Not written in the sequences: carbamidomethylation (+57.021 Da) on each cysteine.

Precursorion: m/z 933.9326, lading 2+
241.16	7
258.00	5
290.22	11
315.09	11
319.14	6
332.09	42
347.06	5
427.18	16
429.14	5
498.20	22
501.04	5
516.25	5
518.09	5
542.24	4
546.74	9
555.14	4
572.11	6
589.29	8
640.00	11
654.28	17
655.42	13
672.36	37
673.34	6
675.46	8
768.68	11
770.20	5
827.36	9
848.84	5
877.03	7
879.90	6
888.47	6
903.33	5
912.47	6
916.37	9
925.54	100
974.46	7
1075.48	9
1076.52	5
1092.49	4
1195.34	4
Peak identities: 290.22 -> y(2) +DR, 672.36 -> y(5) +LLR, 1092.49 -> y(9), 546.74 -> y(9)^2+, 640.00 -> y(11)^2+ +GE, 675.46 -> y(12)^2+ +A, 768.68 -> y(13)^2+ +W, 877.03 -> y(15)^2+ +GC, 332.09 -> b(3) +NGC, 518.09 -> b(4) +W, 589.29 -> b(5) +A, 1195.34 -> b(11), 429.14 -> y(3)-NH3, 542.24 -> y(4)-NH3, 654.28 -> y(5)-H2O, 827.36 -> y(7)-NH3, 974.46 -> y(8)-NH3, 1075.48 -> y(9)-NH3, 315.09 -> b(3)-NH3, 501.04 -> b(4)-NH3, 572.11 -> b(5)-NH3, 673.34 -> y(5) iso1, 1076.52 -> y(9)-NH3 iso1
Sequence: NGCWAGETFGDLLRDR [99%]
Modifications: only the fixed ones | Theoretical neutral mass: 1865.8479 Da | Bond coverage: 7 of 15 | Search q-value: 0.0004 | Protein's organism: Bacillus subtilis | Precursor neutral mass: 1865.851 Da

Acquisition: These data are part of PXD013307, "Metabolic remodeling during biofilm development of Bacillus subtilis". Species sampled: Bacillus subtilis subsp. subtilis NCIB 3610 = ATCC 6051 = DSM 10. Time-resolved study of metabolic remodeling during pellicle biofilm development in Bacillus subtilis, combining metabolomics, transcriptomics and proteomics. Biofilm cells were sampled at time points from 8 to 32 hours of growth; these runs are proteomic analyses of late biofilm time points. Sample details: strain: NCIB 3610; material: pellicle biofilm cells; time: 32 h. enzyme=trypsin. Fragmented using HCD. Low-resolution MS/MS; allow 0.5 m/z on fragment masses.